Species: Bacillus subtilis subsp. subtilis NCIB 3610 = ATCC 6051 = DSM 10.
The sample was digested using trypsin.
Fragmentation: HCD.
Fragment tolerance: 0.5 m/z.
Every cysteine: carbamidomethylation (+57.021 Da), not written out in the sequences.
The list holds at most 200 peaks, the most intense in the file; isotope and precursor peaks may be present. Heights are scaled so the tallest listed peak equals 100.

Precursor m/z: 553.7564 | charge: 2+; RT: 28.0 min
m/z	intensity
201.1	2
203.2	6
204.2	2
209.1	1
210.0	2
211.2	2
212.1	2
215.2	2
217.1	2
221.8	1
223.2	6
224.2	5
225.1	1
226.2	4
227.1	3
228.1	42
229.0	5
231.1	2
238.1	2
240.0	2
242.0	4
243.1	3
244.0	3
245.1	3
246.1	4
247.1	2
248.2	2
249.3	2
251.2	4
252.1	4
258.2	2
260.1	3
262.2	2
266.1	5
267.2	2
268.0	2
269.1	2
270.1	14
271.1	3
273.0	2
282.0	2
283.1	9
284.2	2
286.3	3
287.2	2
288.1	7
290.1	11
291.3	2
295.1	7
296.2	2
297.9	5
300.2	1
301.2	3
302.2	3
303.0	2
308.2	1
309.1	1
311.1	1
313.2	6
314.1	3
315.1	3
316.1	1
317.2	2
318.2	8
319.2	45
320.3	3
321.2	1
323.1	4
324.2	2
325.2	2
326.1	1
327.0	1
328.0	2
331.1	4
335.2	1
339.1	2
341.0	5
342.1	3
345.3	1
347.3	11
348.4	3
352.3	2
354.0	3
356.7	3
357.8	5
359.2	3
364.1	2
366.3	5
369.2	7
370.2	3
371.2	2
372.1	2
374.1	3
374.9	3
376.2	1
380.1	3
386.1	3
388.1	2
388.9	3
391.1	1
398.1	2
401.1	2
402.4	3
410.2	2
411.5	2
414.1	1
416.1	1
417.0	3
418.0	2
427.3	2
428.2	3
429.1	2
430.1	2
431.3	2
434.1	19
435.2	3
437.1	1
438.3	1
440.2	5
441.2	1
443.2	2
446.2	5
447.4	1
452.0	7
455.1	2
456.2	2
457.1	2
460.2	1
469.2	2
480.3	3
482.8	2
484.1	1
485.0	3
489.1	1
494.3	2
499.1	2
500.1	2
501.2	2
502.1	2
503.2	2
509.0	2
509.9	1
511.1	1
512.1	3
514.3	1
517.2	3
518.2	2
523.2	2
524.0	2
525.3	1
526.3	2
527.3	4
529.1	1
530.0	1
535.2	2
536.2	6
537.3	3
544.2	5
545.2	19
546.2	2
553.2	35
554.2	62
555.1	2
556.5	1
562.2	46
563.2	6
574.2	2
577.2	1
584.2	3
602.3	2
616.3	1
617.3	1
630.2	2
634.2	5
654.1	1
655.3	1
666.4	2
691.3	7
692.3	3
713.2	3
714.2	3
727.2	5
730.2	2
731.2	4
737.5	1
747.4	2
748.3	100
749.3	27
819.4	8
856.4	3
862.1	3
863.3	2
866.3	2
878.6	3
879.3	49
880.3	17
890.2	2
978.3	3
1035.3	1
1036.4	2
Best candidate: AGVMWQDGSR
Confidence in the match: 0.99
Calculated mass: 1105.4975 Da
Error: +0.7 ppm
Share of listed intensity explained: 37%
Bonds covered: 5 of 9
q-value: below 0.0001
Taxon: Bacillus subtilis
Peak assignments: 319.2 is y(3), 434.1 is y(4), 562.2 is y(5), 748.3 is y(6), 879.3 is y(7), 228.1 is b(3), 245.1 is y(2)-17, 544.2 is y(5)-18, 331.1 is a(4), 435.2 is y(4) iso1, 563.2 is y(5) iso1, 749.3 is y(6) iso1, 880.3 is y(7) iso1